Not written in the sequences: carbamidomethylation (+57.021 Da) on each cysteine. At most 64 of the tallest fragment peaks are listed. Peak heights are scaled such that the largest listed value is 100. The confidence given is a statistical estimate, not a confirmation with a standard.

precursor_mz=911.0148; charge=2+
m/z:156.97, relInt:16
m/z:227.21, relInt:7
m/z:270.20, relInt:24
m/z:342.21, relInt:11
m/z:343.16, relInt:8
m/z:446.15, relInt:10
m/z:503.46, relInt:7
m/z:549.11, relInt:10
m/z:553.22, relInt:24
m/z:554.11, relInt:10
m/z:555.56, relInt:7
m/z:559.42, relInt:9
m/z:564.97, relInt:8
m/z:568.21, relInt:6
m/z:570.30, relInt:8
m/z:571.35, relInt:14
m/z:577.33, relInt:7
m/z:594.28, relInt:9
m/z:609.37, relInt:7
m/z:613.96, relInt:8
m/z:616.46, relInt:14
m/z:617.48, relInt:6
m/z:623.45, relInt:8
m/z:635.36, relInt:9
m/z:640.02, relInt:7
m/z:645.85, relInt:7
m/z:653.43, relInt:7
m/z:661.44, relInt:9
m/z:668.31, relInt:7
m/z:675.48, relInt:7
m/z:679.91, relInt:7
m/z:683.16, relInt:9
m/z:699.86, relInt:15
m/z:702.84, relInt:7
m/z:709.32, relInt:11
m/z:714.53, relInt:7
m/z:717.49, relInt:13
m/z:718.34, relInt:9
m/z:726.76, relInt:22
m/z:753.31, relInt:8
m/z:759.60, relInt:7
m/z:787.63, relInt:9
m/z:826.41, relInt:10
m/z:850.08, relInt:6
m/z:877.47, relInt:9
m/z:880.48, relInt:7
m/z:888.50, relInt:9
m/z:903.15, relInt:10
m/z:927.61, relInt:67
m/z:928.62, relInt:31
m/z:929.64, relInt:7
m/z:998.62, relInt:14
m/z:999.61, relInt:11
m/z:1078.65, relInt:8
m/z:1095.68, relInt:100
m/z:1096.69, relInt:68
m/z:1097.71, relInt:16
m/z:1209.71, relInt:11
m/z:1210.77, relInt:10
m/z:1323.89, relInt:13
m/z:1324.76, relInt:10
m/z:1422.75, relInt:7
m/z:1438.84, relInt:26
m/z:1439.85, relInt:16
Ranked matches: {"[Carbamyl]-ILLDNNPAPLTGLTGLR": "probable, 85%"}
Modifications: carbamylation on the N-terminus
Formula: C80H137N23O25
Mass error: -0.3 ppm
Matched intensity: 55%
Neutral mass: 1820.015 Da
Assignments: 270.20 -> b2 | 559.42 -> y5 | 594.28 -> b5-H2O | 616.46 -> y6 | 617.48 -> y6 13C | 653.43 -> y13-H2O++ | 709.32 -> b6-NH3 | 717.49 -> y7 | 877.47 -> b8-NH3 | 927.61 -> y9 | 928.62 -> y9 13C | 998.62 -> y10 | 999.61 -> y10 13C | 1078.65 -> y11-NH3 | 1095.68 -> y11 | 1096.69 -> y11 13C | 1209.71 -> y12 | 1210.77 -> y12 13C | 1323.89 -> y13 | 1324.76 -> y13 13C | 1438.84 -> y14 | 1439.85 -> y14 13C

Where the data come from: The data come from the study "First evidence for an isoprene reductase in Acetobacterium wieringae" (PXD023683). Protein cleavage by trypsin. The mass spectrometer used was Orbitrap Fusion Lumos, with HCD as the fragmentation method. Expect fragment mass errors of up to 0.5 m/z.